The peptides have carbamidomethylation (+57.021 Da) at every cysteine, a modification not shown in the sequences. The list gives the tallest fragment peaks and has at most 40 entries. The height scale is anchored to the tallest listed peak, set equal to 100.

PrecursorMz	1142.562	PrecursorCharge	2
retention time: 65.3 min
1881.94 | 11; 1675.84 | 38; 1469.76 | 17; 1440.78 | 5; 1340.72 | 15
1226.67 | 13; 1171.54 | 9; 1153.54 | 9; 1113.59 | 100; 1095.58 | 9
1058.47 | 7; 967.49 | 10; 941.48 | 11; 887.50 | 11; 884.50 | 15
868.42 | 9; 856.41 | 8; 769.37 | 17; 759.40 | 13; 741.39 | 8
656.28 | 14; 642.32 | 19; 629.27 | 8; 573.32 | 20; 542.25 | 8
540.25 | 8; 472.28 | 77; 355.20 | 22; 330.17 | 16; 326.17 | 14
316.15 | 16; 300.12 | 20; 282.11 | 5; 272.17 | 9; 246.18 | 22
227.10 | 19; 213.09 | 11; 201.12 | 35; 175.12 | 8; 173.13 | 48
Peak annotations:
246.18  y2 +VK
472.28  y4 +PE
573.32  y5 +T
759.40  y6 +W
887.50  y7 +K
1113.59  y9 +PE
1226.67  y10 +I
1340.72  y11 +N
1469.76  y12 +E
1881.94  y16
941.48  y16++
201.12  b2 +SI
316.15  b3 +D
1058.47  b10
1171.54  b11 +I
856.41  b15++
741.39  y6-H2O
1095.58  y9-H2O
1153.54  b11-H2O
173.13  a2
213.09  internal PD
227.10  internal PE
282.11  internal DSP-H2O
300.12  internal DSP
326.17  internal PEV
330.17  internal SLE
355.20  internal PEK
642.32  internal PEKWT
656.28  internal PDSLEN
Rank 1: SIDSPDSLENIPEKWTPEVK - 90%
Molecular formula: C101H158N24O36
Calculated monoisotopic mass: 2283.1271 Da
Backbone bonds with an ion: 12 of 19

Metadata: Organism of origin: Homo sapiens. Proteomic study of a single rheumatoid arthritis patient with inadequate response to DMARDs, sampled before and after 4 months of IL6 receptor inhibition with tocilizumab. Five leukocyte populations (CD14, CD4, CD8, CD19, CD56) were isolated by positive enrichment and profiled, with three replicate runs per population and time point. Conditions of this sample: clinical group: rheumatoid arthritis; material: CD4+ T cells; treatment: tocilizumab; time: 4 months; method: LC-MS/MS Q Exactive. Peptide fragmentation: HCD.